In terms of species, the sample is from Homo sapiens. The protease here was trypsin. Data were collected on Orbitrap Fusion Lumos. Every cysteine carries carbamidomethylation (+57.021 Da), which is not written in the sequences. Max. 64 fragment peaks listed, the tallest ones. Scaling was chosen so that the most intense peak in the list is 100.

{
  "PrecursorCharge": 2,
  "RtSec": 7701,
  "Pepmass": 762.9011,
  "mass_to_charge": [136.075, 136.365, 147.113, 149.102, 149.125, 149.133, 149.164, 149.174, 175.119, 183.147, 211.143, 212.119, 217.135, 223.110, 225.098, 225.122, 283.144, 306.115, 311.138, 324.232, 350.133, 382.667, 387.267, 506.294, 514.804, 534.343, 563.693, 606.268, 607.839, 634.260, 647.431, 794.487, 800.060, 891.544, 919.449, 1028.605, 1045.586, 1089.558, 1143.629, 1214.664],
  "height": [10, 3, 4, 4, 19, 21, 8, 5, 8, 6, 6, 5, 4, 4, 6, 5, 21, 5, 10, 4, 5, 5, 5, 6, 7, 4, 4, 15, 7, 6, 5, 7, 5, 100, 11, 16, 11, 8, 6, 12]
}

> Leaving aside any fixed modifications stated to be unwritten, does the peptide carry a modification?
No, none to report.

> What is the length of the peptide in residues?
Its length is 12 residues.

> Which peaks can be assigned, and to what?
175.119: y1 +R, 387.267: y3 +LV, 534.343: y4 +F, 647.431: y5 +I, 794.487: y6 +F, 891.544: y7 +P, 1028.605: y8 +H, 514.804: y8^2, 1143.629: y9 +D, 1214.664: y10 +A, 607.839: y10^2, 311.138: b2 +FY, 634.260: b5 +ADH, 506.294: y8-NH3^2, 283.144: a2, 606.268: a5, 350.133: internal-YAD, 136.075: imm Y

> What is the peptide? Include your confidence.
FYADHPFIFLVR [confident, 99%]

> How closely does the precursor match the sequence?
The calculated value is m/z 762.9035, and the resulting error is -3.2 ppm.